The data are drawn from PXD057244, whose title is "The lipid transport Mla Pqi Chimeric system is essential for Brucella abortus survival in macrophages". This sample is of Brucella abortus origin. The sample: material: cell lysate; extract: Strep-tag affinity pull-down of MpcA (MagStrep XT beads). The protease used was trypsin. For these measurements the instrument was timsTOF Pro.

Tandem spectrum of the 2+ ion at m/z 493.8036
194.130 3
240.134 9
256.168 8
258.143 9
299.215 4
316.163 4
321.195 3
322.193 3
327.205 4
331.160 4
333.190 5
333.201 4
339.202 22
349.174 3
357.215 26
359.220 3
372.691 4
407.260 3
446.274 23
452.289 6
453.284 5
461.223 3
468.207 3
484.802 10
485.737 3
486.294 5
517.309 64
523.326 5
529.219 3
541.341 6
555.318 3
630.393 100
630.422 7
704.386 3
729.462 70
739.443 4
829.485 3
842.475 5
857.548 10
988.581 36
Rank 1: EKVIALTGR (99%)
Modifications: none; Chemical formula: C43H79N13O13; Error: +0.6 ppm; Intensity explained: 74%; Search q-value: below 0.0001; Species: Brucella abortus; Precursor neutral mass: 985.593 Da; Order taken from the database: T7-R9
Fragment assignments: 333.19 (y3); 446.27 (y4); 517.31 (y5); 630.39 (y6); 729.46 (y7); 857.55 (y8); 258.14 (b2); 357.22 (b3); 541.34 (b5); 316.16 (y3-NH3); 240.13 (b2-H2O); 339.20 (b3-H2O); 452.29 (b4-H2O); 523.33 (b5-H2O); 484.80 (precursor-H2O++)